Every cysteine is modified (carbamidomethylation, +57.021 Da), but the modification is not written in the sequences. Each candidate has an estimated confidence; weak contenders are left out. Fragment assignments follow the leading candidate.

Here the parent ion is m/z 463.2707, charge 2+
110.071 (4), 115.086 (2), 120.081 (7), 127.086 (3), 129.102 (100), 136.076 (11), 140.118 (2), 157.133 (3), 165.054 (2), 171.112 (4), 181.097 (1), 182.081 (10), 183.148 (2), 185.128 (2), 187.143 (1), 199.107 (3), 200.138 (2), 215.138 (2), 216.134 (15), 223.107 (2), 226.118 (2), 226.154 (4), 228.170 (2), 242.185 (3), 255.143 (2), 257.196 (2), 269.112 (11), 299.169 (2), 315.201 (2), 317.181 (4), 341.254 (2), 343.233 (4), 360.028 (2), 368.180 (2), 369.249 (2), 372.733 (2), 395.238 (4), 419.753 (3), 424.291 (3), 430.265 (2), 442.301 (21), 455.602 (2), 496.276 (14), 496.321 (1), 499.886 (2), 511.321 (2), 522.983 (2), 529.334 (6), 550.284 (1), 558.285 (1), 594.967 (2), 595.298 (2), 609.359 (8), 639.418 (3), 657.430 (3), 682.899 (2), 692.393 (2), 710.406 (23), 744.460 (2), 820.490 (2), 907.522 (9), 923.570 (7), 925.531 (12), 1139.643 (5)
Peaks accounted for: 182.081 y1 | 269.112 y2 | 368.180 y3 | 496.276 y4 | 609.359 y5 | 710.406 y6 | 419.753 y7^2 | 216.134 b2 | 317.181 b3 | 430.265 b4 | 657.430 b6 | 744.460 b7 | 372.733 b7^2 | 692.393 y6-H2O | 820.490 y7-H2O | 199.107 b2-NH3 | 299.169 b3-H2O | 639.418 b6-H2O | 925.531 parent | 315.201 internal-KVS | 341.254 internal-IKV | 343.233 internal-KTI | 442.301 internal-TIKV | 136.076 imm Y
Ranked matches:
- SKTIKVSY, near certain
Modifications: none
Precursor mass error: -1.3 ppm
Matched intensity: 44%
Backbone bonds with an ion: 7 of 7
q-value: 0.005
Observed mass: 924.527 Da
Order not fixed by the main ion series: none

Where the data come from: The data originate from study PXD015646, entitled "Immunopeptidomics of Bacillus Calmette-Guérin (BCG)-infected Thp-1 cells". The study looks for mycobacterial peptides presented by HLA molecules on THP-1 macrophages infected with BCG, to find new tuberculosis vaccine antigens. HLA class I (W6/32) peptides were eluted from infected cells under several conditions (live or heat-killed BCG, with or without IFN-gamma plus anti-IL10, harvested at 1 or 7 days). Each sample was split into two HPLC fraction pools. Sample details: organism: Homo sapiens infected with Mycobacterium bovis BCG; strain: THP-1; material: macrophage-like cells (PMA-differentiated); treatment: infection with BCG-GFP; extract: HLA class I-bound peptides (W6/32 immunoprecipitation); fraction: pooled even HPLC fractions. Protease digestion: not performed. The mass spectrometer used for acquisition was Orbitrap Fusion Lumos.